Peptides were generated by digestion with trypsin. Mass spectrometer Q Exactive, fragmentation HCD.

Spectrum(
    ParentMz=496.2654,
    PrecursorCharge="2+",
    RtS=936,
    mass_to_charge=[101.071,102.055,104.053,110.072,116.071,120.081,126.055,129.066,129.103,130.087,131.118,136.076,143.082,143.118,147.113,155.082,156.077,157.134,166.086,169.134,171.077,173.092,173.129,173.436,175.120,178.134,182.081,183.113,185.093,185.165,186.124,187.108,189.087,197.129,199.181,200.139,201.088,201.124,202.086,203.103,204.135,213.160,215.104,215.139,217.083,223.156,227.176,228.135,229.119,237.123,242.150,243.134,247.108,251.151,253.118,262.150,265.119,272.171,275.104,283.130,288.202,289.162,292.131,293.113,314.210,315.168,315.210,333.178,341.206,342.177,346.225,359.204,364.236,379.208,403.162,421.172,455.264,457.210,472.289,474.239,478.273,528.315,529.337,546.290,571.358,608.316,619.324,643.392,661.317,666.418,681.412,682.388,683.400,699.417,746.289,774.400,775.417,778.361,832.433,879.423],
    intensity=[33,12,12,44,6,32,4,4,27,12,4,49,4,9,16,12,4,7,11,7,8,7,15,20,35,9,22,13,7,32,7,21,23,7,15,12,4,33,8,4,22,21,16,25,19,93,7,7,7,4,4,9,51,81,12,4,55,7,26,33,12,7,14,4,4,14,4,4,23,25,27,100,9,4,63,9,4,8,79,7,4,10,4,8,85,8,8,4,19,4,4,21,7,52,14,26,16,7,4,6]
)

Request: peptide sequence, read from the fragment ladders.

In neutral form, the 2+ precursor at m/z 496.2654 has a mass of 990.516 Da.

y ladder, starting at 19.018 for water plus a proton, read from the C-terminus:
y1 175.120: +156.102 = R
y2 262.150: +87.030 = S
y3 359.204: +97.054 = P
y4 472.289: +113.085 = L/I
y5 571.358: +99.069 = V
y6 699.417: +128.059 = Q
The gap from the last y ion to the whole peptide (MH+) is 292.11, which corresponds to tentatively E + Y, order unknown

b ladder (N-terminus first), start = proton (1.007):
b2 293.113: +292.106 = tentatively E + Y, order unknown
b3 421.172: +128.059 = Q

The steps fix [292.106 Da]QVLPSR, where a mass stands for residues that they leave open. Any L could be I.

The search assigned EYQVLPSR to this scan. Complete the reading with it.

EY weighs 292.106, for the gap of 292.106.
Total: 990.513 Da calculated, 990.516 Da from the precursor.

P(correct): 99%
Annotation: 101.071: Q immonium, 102.055: a1, 136.076: Y immonium, 175.120: y1, 228.135: y4-NH3^2, 262.150: y2, 265.119: a2, 275.104: b2-H2O, 293.113: b2, 341.206: y6-H2O^2, 342.177: y3-NH3, 359.204: y3, 403.162: b3-H2O, 421.172: b3, 455.264: y4-NH3, 472.289: y4, 571.358: y5, 681.412: y6-H2O, 682.388: y6-NH3, 699.417: y6